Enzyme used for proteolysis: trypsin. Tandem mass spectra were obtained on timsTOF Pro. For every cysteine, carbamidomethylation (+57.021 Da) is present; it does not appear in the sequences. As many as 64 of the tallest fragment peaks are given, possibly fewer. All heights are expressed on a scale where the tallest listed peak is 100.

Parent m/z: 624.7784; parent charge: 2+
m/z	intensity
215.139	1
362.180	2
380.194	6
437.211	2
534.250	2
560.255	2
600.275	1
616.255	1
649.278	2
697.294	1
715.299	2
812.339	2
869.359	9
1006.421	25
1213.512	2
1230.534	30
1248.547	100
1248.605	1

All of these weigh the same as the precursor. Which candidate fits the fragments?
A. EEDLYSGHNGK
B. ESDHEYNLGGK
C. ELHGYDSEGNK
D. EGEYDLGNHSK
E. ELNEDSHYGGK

Option C, ELHGYDSEGNK.

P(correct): 99%
Matched peaks: y5 = 534.250, y6 = 649.278, y7 = 812.339, y8 = 869.359, y9 = 1006.421, y10^2 = 560.255, b3 = 380.194, b4 = 437.211, b5 = 600.275, b6 = 715.299, b3-H2O = 362.180, b6-H2O = 697.294, a2 = 215.139, precursor-NH3^2 = 616.255, precursor = 1248.547